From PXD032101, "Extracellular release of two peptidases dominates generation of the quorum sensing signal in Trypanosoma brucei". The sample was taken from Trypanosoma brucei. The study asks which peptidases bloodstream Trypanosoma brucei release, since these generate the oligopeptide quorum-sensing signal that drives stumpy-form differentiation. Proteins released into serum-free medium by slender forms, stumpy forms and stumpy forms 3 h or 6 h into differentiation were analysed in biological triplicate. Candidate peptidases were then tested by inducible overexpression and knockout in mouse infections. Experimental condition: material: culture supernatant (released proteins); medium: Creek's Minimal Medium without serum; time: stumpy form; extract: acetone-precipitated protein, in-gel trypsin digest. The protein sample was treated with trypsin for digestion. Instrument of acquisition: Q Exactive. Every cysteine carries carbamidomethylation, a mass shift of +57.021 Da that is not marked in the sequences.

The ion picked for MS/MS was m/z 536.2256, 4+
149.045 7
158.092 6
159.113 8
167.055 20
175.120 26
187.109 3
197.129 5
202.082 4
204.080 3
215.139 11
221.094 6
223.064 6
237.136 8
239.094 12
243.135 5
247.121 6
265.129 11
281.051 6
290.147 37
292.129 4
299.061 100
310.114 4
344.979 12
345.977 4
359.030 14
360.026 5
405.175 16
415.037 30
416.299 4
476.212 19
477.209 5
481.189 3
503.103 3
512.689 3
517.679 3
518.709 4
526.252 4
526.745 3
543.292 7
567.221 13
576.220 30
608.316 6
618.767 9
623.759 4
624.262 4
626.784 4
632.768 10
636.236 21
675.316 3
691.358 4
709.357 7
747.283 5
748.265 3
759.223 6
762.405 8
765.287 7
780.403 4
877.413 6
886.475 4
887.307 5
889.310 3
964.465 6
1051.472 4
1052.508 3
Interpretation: (fo)-VHKECCHGDLLECADDR
Assignment confidence: very likely, 85%
Alternative assignments: n/a
Monoisotopic mass: 2140.8725 Da
Share of listed intensity explained: 38%
Backbone bonds with an ion: 10 of 16
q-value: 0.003
Explained peaks: y1 = 175.120 | y2 = 290.147 | y3 = 405.175 | y4 = 476.212 | y5 = 636.236 | y6 = 765.287 | b2 = 265.129 | b8(2+) = 518.709 | b9(2+) = 576.220 | b10(2+) = 632.768 | y1-NH3 = 158.092 | y5-NH3(2+) = 310.114 | y6-H2O = 747.283 | y6-NH3 = 748.265 | b2-H2O = 247.121 | b7-H2O(2+) = 481.189 | b9-H2O(2+) = 567.221 | b10-H2O(2+) = 623.759 | b10-NH3(2+) = 624.262 | a2 = 237.136